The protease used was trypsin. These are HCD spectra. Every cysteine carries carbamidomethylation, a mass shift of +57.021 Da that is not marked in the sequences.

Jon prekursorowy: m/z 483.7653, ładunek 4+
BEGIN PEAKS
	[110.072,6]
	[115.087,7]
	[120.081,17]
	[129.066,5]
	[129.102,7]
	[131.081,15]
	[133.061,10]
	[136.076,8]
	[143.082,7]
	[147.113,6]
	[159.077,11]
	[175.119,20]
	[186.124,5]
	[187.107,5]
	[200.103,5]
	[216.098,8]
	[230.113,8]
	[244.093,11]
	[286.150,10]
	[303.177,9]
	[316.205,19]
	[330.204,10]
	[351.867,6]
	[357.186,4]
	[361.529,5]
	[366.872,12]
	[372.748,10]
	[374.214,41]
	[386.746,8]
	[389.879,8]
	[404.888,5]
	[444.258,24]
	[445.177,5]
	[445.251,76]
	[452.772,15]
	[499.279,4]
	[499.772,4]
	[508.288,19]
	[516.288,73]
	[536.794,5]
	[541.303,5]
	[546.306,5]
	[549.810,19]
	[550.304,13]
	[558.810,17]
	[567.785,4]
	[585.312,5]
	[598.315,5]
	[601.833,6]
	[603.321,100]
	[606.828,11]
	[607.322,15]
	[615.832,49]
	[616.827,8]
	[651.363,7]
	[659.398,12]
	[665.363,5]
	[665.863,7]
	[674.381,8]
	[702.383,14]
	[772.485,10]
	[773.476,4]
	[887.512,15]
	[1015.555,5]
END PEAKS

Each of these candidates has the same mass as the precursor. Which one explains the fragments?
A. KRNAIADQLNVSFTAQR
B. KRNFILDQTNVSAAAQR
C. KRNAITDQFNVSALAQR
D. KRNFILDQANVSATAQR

B, peptide KRNFILDQTNVSAAAQR.

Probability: 0.99
Matched peaks: 603.321: y6 | 445.251: y4 | 516.288: y5 | 615.832: b10²⁺ | 374.214: y3 | 444.258: b7²⁺ | 175.119: y1 | 508.288: b8²⁺ | 549.810: b9-H2O²⁺ | 558.810: b9²⁺ | 120.081: imm. F | 607.322: b10-NH3²⁺ | 131.081: internal SA-CO | 887.512: b7 | 702.383: y7 | 550.304: b9-NH3²⁺ | 659.398: b5 | 244.093: internal DQ | 159.077: internal SA | 606.828: b10-H2O²⁺ | 330.204: b5²⁺ | 772.485: b6 | 286.150: y2-NH3 | 303.177: y2 | 230.113: internal QT | 216.098: internal TN | 386.746: b6²⁺ | 143.082: internal AA | 115.087: internal AA-CO | 665.863: b11²⁺+i | 665.363: b11²⁺ | 1015.555: b8 | 585.312: y6-H2O | 546.306: b4 | 187.107: internal VS | 200.103: internal AQ | 499.279: b8-H2O²⁺ | 357.186: y3-NH3 | 499.772: b8-NH3²⁺